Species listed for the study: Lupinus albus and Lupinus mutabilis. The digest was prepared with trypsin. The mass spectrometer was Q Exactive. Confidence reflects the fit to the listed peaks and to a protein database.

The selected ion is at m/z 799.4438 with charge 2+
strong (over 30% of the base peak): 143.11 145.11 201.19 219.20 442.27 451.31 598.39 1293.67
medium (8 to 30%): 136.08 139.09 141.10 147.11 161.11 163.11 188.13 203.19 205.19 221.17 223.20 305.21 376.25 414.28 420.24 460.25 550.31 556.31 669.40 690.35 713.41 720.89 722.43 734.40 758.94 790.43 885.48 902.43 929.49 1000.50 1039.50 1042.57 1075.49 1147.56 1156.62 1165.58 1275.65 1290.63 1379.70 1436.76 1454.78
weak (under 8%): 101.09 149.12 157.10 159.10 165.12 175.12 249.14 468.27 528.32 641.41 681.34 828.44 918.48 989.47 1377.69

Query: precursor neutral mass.
The expression (m/z − 1.00728) × 2 evaluates to 1596.873 Da.

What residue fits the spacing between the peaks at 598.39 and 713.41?
The interval measures 115.02 and matches aspartate (D), residue mass 115.03.

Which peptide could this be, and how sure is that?
(itraq8)-HNLTDDFK(itraq8) [confident]

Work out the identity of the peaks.
305.21 → cleaved tag
414.28 → a1
442.27 → b1
451.31 → y1
528.32 → a2
556.31 → b2
598.39 → y2
641.41 → a3
669.40 → b3
713.41 → y3
790.43 → prec-H2O(2+)
828.44 → y4
885.48 → b5
929.49 → y5
1000.50 → b6
1042.57 → y6
1147.56 → b7
1156.62 → y7